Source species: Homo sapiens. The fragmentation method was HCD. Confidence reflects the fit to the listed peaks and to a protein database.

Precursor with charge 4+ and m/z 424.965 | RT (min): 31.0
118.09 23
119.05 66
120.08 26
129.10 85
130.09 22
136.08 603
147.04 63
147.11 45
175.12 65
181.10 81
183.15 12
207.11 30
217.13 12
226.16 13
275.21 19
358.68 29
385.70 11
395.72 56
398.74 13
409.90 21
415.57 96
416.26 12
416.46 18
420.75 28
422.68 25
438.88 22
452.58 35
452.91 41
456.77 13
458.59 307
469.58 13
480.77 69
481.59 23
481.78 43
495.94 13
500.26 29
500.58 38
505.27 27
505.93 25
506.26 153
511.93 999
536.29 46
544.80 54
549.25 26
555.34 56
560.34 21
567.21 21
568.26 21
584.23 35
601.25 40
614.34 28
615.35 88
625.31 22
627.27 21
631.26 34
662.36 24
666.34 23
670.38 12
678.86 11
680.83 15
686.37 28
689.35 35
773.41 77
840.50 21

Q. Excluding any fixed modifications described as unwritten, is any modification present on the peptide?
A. Yes, this peptide has carbamidomethylation on C2.

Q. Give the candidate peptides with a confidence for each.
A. YC(+57.02)ERQGLSMRQIR, 0.99

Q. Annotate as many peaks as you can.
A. Imm-Y = 136.08 | y1 = 175.12 | y6(2+) = 395.72 | y10(3+) = 415.57 | y3 = 416.26 | y11(3+) = 458.59 | y8(2+) = 480.77 | y12(3+) = 511.93 | y9-NH3(2+) = 536.29 | y9(2+) = 544.80 | y4-NH3 = 555.34 | y10-NH3(2+) = 614.34 | y11-NH3(2+) = 678.86 | y5-NH3 = 686.37 | y6-NH3 = 773.41

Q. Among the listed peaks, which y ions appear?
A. y1, y3, y6, y8, y9, y10, y11 and y12.